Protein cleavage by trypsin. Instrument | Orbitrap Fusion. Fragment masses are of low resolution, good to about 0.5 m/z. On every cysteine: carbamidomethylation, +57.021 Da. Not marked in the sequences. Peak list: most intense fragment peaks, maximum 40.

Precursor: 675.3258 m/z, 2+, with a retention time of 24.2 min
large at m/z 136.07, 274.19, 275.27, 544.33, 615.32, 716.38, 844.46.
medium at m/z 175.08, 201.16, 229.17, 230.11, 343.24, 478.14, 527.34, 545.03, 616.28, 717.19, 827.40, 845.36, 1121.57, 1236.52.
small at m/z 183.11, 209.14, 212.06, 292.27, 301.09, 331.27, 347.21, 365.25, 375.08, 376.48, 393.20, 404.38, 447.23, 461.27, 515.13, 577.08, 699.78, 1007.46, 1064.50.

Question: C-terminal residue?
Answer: Arginine, symbol R.

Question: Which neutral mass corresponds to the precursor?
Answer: 1348.637 Da; that is (m/z − 1.00728) times 2.

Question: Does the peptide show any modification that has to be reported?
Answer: No modification to report.

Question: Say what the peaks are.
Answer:
  136.07 imm. Y
  175.08 y1
  201.16 a2
  212.06 b2-NH3
  229.17 b2
  301.09 y3-H2O
  343.24 b4
  447.23 y5
  527.34 y6-NH3
  544.33 y6
  615.32 y7
  716.38 y8
  717.19 y8+i
  827.40 y9-NH3
  844.46 y9
  845.36 y9+i
  1007.46 y10
  1064.50 y11
  1121.57 y12
  1236.52 y13

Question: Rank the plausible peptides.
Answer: IDGGYQTAPAGGSR (near certain, 99%)

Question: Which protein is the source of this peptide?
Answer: [NADP+] succinate-semialdehyde dehydrogenase (MSMEG_2488, A0QV89), residues 129 to 142 (other genes whose proteins hold it: 1).

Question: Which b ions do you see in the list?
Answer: b2 and b4.

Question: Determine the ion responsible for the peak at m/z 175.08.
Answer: The peak at m/z 175.08 is y1: the last residue (R), charge 1+.

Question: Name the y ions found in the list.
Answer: y1, y5, y6, y7, y8, y9, y10, y11, y12 and y13.